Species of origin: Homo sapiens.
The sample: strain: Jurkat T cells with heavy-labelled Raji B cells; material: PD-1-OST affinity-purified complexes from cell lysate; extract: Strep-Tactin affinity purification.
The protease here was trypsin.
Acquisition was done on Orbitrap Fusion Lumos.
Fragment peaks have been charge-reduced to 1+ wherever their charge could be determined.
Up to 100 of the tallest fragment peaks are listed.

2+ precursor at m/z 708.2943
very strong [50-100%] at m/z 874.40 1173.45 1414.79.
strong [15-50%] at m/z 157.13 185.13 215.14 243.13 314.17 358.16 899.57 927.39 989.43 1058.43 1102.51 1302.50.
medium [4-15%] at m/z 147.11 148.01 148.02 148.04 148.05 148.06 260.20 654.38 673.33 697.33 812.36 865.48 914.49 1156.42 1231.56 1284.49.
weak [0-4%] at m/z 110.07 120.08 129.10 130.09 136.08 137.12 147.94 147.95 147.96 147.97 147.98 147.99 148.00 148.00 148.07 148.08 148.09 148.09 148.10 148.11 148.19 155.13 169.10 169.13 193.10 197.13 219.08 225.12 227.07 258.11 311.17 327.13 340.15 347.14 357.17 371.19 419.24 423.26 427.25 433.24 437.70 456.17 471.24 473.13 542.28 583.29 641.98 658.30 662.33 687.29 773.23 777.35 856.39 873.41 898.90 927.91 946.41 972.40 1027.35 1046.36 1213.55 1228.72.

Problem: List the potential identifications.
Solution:
* IEDMDDNC[Carbamidomethyl]YLK, 99%

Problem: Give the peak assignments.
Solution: 129.10 is y1-H2O, 130.09 is y1-NH3, 136.08 is imm(Y), 147.11 is y1, 215.14 is a2, 225.12 is b2-H2O, 243.13 is b2, 260.20 is y2, 340.15 is b3-H2O, 358.16 is b3, 423.26 is y3, 583.29 is y4, 697.33 is y5, 812.36 is y6, 927.39 is y7, 1058.43 is y8, 1156.42 is y9-NH3, 1173.45 is y9, 1284.49 is y10-H2O, 1302.50 is y10

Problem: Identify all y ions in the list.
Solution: y1, y2, y3, y4, y5, y6, y7, y8, y9 and y10.

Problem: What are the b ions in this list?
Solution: b2 and b3.